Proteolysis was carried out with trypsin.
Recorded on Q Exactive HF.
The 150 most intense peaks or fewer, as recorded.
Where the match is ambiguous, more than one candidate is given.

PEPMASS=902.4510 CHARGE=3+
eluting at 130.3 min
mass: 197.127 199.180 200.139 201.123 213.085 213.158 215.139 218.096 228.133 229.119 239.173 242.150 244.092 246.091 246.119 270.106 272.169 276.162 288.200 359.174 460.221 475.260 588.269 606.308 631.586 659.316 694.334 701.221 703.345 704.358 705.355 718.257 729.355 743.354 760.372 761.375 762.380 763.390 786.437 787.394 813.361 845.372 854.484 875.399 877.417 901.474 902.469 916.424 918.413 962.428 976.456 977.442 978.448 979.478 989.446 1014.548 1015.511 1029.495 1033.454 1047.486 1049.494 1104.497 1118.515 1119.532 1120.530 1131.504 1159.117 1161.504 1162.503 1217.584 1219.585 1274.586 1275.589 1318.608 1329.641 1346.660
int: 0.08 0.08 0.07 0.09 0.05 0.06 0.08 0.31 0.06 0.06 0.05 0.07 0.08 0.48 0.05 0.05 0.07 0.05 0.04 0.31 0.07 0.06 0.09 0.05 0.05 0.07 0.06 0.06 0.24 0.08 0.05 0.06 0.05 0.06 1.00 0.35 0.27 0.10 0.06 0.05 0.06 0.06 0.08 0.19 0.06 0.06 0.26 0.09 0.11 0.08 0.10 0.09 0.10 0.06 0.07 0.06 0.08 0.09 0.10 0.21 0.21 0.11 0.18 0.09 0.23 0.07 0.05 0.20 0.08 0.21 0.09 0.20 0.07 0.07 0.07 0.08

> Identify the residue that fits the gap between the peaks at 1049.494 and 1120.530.
The distance between the peaks is 71.036, which fits the residue mass of alanine (A), 71.037.

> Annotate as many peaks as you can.
  276.162 y2+ +TR
  475.260 y4+ +AQ
  606.308 y5+ +M
  877.417 y8+ +DGV
  978.448 y9+ +T
  1049.494 y10+ +A
  1120.530 y11+ +A
  1219.585 y12+ +V
  246.091 b2+ +NM
  359.174 b3+ +I
  460.221 b4+ +T
  588.269 b6+ +GA
  659.316 b7+ +A
  918.413 b9+ +QM
  1033.454 b10+ +D
  1161.504 b12+ +GA
  1274.586 b13+ +I
  1015.511 y20-NH3++
  218.096 a2+
  242.150 internal-GAI
  244.092 internal-DGA
  1162.503 b12+ isotope
  1275.589 b13+ isotope

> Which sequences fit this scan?
* NMITGAAQMDGAILVVAATDGVMAQTR 99%